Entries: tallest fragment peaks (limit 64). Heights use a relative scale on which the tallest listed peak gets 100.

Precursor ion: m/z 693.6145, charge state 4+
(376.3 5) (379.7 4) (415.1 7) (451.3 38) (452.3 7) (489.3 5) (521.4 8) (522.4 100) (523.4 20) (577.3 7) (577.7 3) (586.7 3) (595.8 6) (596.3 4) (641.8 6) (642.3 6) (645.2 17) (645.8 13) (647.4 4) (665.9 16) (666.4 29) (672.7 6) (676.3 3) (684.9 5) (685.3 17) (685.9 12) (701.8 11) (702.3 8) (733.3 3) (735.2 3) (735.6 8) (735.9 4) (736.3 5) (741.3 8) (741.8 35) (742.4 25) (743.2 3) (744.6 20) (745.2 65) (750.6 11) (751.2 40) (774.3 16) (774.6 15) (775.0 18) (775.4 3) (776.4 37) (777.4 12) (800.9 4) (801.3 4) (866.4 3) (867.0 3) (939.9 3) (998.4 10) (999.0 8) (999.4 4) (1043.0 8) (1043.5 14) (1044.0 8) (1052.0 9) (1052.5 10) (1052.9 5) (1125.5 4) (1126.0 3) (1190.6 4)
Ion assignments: y1 451.3; y2 522.4; y9++ 685.3; y10++ 741.8; y15++ 998.4; y15+++ 666.4; b1 376.3; b2 489.3; b4 647.4; b5 776.4; b9 1190.6; b10++ 645.2; b11++ 701.8; b12++ 745.2; b14++ 866.4; b15++ 939.9; b17++ 1052.5; b18++ 1125.5; y1 M+1 452.3; y2 M+1 523.4; b5 M+1 777.4
Proposed peptides:
* [TMTpro]-AIGTEPDSDVLSEIM[Oxidation]HSFAK[TMTpro]	99%
Elemental formula: C109[13C]14H197N25[15N]4O40S | Calculated monoisotopic mass: 2770.4344 Da | Matched intensity: 54% | Backbone bonds with an ion: 13 of 19 | Observed mass: 2770.429 Da | Order not shown by the fragments: G3-T4, P6-D9, E13-I14, H16-S17

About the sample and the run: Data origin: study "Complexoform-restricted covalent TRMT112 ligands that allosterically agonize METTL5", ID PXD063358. Species sampled: Homo sapiens. Chemical proteomic (activity-based protein profiling) study of bicyclopyrrolidine acrylamide stereoprobes to find proteins they engage stereoselectively in human cancer cells, leading to a TRMT112 ligand that acts only in the METTL5 complex. These runs are fractions of one TMT multiplex from protein-directed ABPP in Ramos cells pretreated with non-alkyne competitors or DMSO and then with stereomatched alkyne probes. The sample: strain: Ramos; material: cells; extract: streptavidin enrichment of probe-labelled proteins (protein-directed ABPP); method: TMT multiplex, MS3, Orbitrap; multiplexed conditions: DMSO or competitors FWG-1A, FWG-1B, FWG-2A, FWG-2B (50 µM, 3 h) followed by alkyne probes FWG-3A, FWG-3B, FWG-4A, FWG-4B (10 µM, 1 h); fraction: 07. The proteins had been digested by trypsin. The spectra were recorded with CID fragmentation. Low-resolution MS/MS; allow 0.5 m/z on fragment masses.